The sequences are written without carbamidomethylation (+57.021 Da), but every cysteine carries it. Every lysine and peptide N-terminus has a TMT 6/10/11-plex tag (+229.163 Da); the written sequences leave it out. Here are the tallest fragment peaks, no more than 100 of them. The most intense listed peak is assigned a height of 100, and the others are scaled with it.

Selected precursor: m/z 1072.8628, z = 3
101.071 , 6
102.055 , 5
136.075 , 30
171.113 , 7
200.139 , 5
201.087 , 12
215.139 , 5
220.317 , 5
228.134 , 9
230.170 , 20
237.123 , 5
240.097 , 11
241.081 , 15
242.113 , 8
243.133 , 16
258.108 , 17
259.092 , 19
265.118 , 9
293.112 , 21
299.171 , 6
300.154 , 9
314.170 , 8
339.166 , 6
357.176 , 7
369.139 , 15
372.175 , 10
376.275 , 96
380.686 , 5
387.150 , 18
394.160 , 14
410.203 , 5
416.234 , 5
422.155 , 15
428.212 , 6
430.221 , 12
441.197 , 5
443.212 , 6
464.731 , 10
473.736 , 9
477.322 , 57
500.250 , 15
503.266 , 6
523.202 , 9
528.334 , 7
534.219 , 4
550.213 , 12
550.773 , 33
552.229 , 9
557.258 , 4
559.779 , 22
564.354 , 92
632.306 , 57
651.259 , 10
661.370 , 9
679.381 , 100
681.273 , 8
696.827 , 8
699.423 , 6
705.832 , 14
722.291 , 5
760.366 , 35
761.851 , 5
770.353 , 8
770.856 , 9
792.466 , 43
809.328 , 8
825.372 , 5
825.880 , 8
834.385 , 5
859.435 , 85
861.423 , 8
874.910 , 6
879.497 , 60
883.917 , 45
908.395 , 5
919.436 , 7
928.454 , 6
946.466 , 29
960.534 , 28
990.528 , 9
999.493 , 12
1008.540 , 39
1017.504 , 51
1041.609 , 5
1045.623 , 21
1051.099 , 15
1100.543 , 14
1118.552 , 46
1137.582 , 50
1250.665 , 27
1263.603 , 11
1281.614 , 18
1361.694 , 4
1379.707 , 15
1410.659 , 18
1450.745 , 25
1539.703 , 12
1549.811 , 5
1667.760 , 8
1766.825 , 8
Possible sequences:
- DASEQVSATYEEQVAELEESLN[+0.9840]STK | 99%
PTMs: deamidation on N22; Molecular formula: C130[13C]8H220N30[15N]2O55; Calculated mass: 3215.5611 Da; Precursor error: +1.7 ppm; Matched intensity: 78%; Measured neutral mass: 3215.567 Da
Peak annotations:
Q immonium 101.071
E immonium 102.055
Y immonium 136.075
internal VA 171.113
internal QV-CO 200.139
internal AE 201.087
internal EL-CO 215.139
internal QV 228.134
intact tag 230.170
internal TY-CO 237.123
internal EQ-H2O 240.097
internal EE-H2O 241.081
internal EL 243.133
internal EQ 258.108
internal EE 259.092
internal TY 265.118
internal YE 293.112
internal QVA 299.171
internal VAE 300.154
internal AEL 314.170
internal EQV-H2O 339.166
internal EQV 357.176
internal EEQ-H2O 369.139
internal ELE 372.175
y1 376.275
internal EEQ 387.150
internal TYE 394.160
b2 416.234
internal YEE 422.155
internal EQVA 428.212
internal AELE 443.212
y2 477.322
b3 503.266
internal TYEE 523.202
internal YEEQ 550.213
y3 564.354
b4 632.306
y4-H2O 661.370
y4 679.381
b5 760.366
y5 792.466
b6 859.435
y6 879.497
b7-H2O 928.454
b7 946.466
y7-H2O 990.528
b8-H2O 999.493
y7 1008.540
b8 1017.504
y17^2 1100.543
b9 1118.552
y8 1137.582
y9 1250.665
b10-H2O 1263.603
b10 1281.614
y10-H2O 1361.694
y10 1379.707
b11 1410.659
y11 1450.745
b12 1539.703
y12 1549.811
b13 1667.760
b14 1766.825

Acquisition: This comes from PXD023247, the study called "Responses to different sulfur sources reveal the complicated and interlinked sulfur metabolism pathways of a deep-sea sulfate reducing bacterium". The origin of the sample is Oceanidesulfovibrio marinus. Experimental condition: run type: fraction series; strain: CS1; material: cells. Protease for the digest: trypsin. These are HCD spectra acquired on Q Exactive Plus.